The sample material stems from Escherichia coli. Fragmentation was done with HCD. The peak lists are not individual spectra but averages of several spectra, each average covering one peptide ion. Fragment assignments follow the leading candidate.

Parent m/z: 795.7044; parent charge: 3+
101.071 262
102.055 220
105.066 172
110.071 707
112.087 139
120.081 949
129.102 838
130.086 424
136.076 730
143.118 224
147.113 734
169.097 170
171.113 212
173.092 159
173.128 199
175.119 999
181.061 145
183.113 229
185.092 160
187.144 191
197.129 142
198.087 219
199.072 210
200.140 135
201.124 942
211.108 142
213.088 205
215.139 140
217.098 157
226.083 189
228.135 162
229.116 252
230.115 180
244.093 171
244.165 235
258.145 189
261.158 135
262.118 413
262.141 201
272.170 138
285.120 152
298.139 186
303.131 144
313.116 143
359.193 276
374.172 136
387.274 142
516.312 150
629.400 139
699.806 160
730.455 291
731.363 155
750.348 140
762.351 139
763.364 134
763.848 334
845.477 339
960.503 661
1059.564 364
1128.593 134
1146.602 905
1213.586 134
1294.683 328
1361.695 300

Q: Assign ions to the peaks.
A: 175.12 -> y1 +R, 387.27 -> y3 +LV, 516.31 -> y4 +E, 629.40 -> y5 +I, 730.46 -> y6 +T, 845.48 -> y7 +D, 960.50 -> y8 +D, 1059.56 -> y9 +V, 1146.60 -> y10 +S, 1361.70 -> y12 +SQ, 1128.59 -> y10-H2O, 285.12 -> SQS-H2O internal, 303.13 -> SQS internal, 101.07 -> immonium Q, 102.06 -> immonium E, 112.09 -> immonium R-NH3, 136.08 -> immonium Y

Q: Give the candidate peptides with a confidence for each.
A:
#1 NDC(cam)YSREVSQSVDDTIELVR, 0.99

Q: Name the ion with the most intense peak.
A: The annotation at m/z 175.119 is y1, which stands for the last residue (R), charge 1+.